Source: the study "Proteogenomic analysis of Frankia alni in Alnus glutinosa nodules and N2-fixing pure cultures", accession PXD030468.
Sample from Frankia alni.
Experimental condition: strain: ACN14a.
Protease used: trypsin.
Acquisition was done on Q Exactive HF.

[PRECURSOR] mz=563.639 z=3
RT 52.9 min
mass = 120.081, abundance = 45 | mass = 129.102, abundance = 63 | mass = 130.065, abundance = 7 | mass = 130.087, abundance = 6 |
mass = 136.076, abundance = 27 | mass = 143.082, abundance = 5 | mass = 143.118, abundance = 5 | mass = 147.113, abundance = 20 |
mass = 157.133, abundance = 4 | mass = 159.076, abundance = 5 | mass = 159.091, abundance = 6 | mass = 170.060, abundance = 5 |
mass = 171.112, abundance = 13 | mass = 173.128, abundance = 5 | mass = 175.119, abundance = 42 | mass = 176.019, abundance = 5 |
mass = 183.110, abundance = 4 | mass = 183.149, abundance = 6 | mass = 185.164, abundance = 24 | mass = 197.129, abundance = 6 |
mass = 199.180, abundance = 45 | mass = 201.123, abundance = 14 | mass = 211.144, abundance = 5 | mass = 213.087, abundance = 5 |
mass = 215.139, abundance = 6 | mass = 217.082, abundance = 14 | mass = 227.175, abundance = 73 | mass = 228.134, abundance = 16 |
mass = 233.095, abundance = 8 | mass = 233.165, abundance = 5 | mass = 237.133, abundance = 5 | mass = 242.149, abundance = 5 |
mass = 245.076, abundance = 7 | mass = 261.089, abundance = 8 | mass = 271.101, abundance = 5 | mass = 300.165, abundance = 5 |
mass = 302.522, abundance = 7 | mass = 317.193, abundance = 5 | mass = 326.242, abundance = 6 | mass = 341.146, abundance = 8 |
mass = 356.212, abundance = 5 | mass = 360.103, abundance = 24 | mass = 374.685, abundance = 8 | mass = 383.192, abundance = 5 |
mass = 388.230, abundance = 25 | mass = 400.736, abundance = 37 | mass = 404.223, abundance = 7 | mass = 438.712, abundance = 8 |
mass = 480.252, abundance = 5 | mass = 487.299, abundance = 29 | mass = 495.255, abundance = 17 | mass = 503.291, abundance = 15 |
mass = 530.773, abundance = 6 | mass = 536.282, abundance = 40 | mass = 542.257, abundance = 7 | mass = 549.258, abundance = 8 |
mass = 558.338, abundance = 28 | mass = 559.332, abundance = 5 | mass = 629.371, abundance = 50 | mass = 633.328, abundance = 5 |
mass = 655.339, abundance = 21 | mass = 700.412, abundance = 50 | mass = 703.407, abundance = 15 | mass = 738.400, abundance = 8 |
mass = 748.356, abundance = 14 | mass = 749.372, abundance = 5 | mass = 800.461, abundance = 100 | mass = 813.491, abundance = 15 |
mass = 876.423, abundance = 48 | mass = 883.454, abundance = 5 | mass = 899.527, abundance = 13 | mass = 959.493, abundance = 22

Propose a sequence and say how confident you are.
VHALDPDQLAAAVAAAR (confidence 0.99)

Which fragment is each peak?
175.119: y1+, 237.133: b2+, 242.149: int(AAV), 300.165: y3-NH3+, 317.193: y3+, 341.146: int(PDQ), 374.685: b7++, 388.230: y4+, 438.712: b8++, 487.299: y5+, 495.255: b9++, 530.773: b10++, 536.282: b5+, 558.338: y6+, 629.371: y7+, 633.328: b6+, 700.412: y8+, 748.356: b7+, 813.491: y9+, 876.423: b8+

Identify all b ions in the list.
b2, b5, b6, b7, b8, b9 and b10.

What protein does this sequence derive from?
Phenylalanine--tRNA ligase alpha subunit (pheS, Q0RFA3), residues 13 to 29.

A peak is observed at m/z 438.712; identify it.
The signal at m/z 438.712 corresponds to b8++, namely the first 8 residues (VHALDPDQ), charge 2+.

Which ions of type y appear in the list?
y1, y3, y4, y5, y6, y7, y8 and y9.